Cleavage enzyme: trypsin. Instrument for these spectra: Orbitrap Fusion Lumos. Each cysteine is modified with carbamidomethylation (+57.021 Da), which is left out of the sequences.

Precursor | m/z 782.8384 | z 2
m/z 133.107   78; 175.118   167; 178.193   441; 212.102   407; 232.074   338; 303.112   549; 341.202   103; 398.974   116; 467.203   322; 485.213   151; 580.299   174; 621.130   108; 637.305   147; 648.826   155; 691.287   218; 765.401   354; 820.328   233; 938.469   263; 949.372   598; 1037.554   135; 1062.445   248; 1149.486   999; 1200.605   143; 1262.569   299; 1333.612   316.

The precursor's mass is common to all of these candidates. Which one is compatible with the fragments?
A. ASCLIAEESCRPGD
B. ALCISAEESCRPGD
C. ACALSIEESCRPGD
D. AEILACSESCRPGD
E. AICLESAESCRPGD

Option C: ACALSIEESCRPGD. Matched b and y ions per candidate: 3 for A, 3 for B, 9 for C, 2 for D and 2 for E.

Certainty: 0.99
Interpreted peaks: 691.29 is y6 | 820.33 is y7 | 949.37 is y8 | 1062.45 is y9 | 1149.49 is y10 | 1262.57 is y11 | 1333.61 is y12 | 232.07 is b2 | 303.11 is b3 | 485.21 is b5-H2O